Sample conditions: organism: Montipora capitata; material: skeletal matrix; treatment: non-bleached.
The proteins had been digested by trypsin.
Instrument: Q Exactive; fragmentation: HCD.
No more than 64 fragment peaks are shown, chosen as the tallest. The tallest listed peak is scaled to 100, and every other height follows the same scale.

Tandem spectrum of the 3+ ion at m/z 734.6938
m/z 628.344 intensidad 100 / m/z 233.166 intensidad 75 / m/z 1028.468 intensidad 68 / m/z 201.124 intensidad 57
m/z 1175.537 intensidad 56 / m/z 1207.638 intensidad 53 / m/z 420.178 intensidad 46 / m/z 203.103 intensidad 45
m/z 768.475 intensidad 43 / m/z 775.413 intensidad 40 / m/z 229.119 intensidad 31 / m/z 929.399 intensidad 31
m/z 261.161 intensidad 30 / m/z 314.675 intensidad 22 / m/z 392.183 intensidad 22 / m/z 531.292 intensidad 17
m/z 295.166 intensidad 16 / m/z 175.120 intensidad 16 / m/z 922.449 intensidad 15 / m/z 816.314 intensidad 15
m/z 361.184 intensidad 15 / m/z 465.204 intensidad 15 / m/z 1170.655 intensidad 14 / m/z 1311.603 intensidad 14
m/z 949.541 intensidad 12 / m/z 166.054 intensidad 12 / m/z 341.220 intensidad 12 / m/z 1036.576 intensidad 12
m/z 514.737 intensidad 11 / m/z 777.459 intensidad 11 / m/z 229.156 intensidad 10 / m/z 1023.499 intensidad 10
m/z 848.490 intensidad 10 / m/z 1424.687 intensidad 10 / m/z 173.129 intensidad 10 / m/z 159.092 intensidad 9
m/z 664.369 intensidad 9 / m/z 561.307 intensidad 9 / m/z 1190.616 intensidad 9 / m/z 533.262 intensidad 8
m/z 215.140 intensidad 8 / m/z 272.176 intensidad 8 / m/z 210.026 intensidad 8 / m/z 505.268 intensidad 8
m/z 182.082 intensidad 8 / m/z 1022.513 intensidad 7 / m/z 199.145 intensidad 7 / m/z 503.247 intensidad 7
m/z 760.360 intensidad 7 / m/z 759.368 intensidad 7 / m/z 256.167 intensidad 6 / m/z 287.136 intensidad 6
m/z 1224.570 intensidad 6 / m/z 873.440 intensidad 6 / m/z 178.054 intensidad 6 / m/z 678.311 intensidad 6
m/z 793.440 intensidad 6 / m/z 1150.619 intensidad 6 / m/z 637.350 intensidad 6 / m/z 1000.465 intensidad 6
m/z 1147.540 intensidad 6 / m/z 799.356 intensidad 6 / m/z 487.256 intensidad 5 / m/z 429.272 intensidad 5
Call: DLYANTVLSGGSTM(ox)FPGIADR isolated at M+1 (90%)
Calculated monoisotopic mass: 2200.0470 Da; Backbone bonds with an ion: 13 of 20; Observed mass: 2201.060 Da (M+1 peak); Stretches of unproven order: D1-L2, A4-T6, G10-S12, G17-I18, A19-D20
Assignments:
- 175.120: y1+
- 201.124: a2+
- 229.119: b2+
- 287.136: ANT internal
- 314.675: y6++
- 361.184: y3+
- 392.183: b3+
- 503.247: y9-H2O++
- 531.292: y5+
- 628.344: y6+
- 678.311: b6+
- 759.368: b7-H2O+
- 760.360: b7-NH3+
- 775.413: y7+
- 873.440: b8-NH3+
- 922.449: y8+
- 1023.499: y9+
- 1224.570: y12+
- 1311.603: y13+
- 1424.687: y14+